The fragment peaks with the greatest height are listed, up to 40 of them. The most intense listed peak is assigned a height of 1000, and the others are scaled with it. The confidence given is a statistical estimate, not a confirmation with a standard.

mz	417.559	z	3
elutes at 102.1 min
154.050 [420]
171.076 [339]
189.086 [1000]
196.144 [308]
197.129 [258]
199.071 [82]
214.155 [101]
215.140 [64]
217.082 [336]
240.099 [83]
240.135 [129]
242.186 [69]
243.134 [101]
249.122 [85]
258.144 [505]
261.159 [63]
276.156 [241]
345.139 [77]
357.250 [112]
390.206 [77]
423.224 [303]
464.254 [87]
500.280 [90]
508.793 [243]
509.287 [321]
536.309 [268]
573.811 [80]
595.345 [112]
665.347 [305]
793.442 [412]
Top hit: SEQIKELFEK
Match probability: 80%
Competing matches: SEQIKEIFEK [15%]
Mass alone cannot separate the I and L versions.
What each peak is, taking the likeliest candidate:
154.050 [420] <?>
171.076 [339] <?>
189.086 [1000] <a2>
196.144 [308] <?>
197.129 [258] <?>
199.071 [82] <b2-18>
214.155 [101] <?>
215.140 [64] <int. EL-28>
217.082 [336] <b2>
240.099 [83] <?>
240.135 [129] <?>
242.186 [69] <int. IK>
243.134 [101] <int. EL>
249.122 [85] <?>
258.144 [505] <y2-18>
261.159 [63] <int. LF>
276.156 [241] <y2>
345.139 [77] <b3>
357.250 [112] <?>
390.206 [77] <?>
423.224 [303] <y3>
464.254 [87] <?>
500.280 [90] <?>
508.793 [243] <y8-18^2>
509.287 [321] <y8-17^2>
536.309 [268] <y4>
573.811 [80] <y9-17^2>
595.345 [112] <?>
665.347 [305] <y5>
793.442 [412] <y6>

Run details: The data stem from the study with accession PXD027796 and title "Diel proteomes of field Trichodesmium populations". Experimental condition: organism: Trichodesmium; material: colonies of mixed morphology; setting: open ocean surface, subtropical Atlantic; extract: SDS protein extract, tryptic digest. Proteolysis was carried out with trypsin. MS used: Q Exactive HF.